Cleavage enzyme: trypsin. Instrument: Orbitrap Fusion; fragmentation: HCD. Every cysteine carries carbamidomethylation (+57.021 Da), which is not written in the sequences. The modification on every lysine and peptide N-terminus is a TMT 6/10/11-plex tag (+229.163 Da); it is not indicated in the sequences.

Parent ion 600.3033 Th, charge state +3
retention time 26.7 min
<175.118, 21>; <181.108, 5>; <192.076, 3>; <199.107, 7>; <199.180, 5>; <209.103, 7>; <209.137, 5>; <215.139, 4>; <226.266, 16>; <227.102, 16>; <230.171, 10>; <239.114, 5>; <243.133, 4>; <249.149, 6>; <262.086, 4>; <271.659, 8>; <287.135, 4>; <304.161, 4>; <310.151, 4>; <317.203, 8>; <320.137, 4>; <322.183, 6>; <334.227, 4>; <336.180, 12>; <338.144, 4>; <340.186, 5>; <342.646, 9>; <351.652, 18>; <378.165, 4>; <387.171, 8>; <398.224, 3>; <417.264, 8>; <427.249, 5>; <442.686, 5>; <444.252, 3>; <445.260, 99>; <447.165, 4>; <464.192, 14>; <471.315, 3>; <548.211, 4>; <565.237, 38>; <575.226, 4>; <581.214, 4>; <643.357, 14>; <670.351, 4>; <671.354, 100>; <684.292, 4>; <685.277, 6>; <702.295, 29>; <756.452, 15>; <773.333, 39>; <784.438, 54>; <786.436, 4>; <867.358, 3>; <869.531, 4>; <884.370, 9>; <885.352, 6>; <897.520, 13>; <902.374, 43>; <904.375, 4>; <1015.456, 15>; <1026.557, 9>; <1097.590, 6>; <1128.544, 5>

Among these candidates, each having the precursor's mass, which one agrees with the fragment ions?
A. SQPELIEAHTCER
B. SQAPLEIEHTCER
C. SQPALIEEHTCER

Choose A, SQPELIEAHTCER.

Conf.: 99%
Fragment assignments:
mz,ion
175.118,y1
304.161,y2
464.192,y3
565.237,y4
702.295,y5
351.652,y5++
773.333,y6
387.171,y6++
902.374,y7
1015.456,y8
1128.544,y9
317.203,b1
445.260,b2
671.354,b4
784.438,b5
897.520,b6
1026.557,b7
1097.590,b8
287.135,y2-NH3
447.165,y3-NH3
548.211,y4-NH3
684.292,y5-H2O
342.646,y5-H2O++
378.165,y6-H2O++
884.370,y7-H2O
885.352,y7-NH3
442.686,y7-H2O++
427.249,b2-H2O
417.264,a2
643.357,a4
869.531,a6
181.108,int(AH-CO)
199.107,int(PE-CO)
209.103,int(AH)
215.139,int(EL-CO)
227.102,int(PE)
239.114,int(HT)
243.133,int(EL)
262.086,int(TC)
310.151,int(AHT)
338.144,int(EAH)
340.186,int(PEL)
230.171,tag ion